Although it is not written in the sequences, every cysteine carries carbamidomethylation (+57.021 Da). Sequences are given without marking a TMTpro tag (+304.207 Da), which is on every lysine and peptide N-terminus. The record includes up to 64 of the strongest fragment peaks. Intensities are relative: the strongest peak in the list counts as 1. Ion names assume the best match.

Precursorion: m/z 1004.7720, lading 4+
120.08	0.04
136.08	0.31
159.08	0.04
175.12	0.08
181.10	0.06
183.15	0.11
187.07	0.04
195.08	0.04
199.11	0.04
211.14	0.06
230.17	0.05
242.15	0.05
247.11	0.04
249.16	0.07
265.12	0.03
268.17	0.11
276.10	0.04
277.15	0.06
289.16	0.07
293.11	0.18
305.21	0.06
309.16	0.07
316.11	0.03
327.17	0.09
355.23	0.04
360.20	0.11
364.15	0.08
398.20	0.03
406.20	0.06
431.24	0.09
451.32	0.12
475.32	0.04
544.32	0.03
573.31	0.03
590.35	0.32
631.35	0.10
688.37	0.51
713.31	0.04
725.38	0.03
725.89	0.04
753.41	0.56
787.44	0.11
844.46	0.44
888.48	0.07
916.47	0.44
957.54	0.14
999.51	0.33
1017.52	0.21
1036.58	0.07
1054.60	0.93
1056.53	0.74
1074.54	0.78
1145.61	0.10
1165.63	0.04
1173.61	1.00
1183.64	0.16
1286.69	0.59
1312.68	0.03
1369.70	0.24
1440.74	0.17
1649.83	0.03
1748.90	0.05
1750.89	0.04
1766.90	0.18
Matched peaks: y1 +R = 175.12 | y3 +GG = 289.16 | y4 +A = 360.20 | y5 +A = 431.24 | y6 +I = 544.32 | y7 +S = 631.35 | y8 +G = 688.37 | y9 +V = 787.44 | y10 +G = 844.46 | y11 +L = 957.54 | y12 +P = 1054.60 | y13 +E = 1183.64 | y14 +E = 1312.68 | y15 +G = 1369.70 | y16 +A = 1440.74 | y19 +PTQ = 1766.90 | b2 +GL = 475.32 | b3 +D = 590.35 | b4 +Y = 753.41 | b5 +Y = 916.47 | b6 +T = 1017.52 | b7 +G = 1074.54 | b8 +V = 1173.61 | b9 +I = 1286.69 | b12 +YEA = 1649.83 | b13 +V = 1748.90 | y12-H2O = 1036.58 | y13-H2O = 1165.63 | b6-H2O = 999.51 | b7-H2O = 1056.53 | a5 = 888.48 | a8 = 1145.61 | int TG = 159.08 | int PT-H2O = 181.10 | int PL-CO = 183.15 | int GE = 187.07 | int PT = 199.11 | int PL = 211.14 | int LQ = 242.15 | int YT-H2O = 247.11 | int IY-CO = 249.16 | int YT = 265.12 | int PLG = 268.17 | int QM(ox) = 276.10 | int IY = 277.15 | int YE = 293.11 | int PTQ-H2O = 309.16 | int GEE = 316.11 | int PTQ = 327.17 | int LLQ = 355.23 | int YEA = 364.15 | int PTQA = 398.20 | int IYE = 406.20 | imm(Y) = 136.08 | intact tag = 305.21
Proposed sequence: GLDYYTGVIYEAVLLQM(ox)PTQAGEEPLGVGSIAAGGR (prob. 0.99)
Modified residues: oxidation on M17; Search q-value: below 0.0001; Protein match: Histidine--tRNA ligase, cytoplasmic (Hars1, Q61035); Measured neutral mass: 4015.059 Da

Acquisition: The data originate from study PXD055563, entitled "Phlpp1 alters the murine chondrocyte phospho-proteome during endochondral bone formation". The sample was obtained from Mus musculus. Experimental condition: material: chondrocytes; extract: total protein (unenriched); fraction: 09. Proteolytic enzyme: trypsin. The mass spectrometer was Orbitrap Fusion Lumos.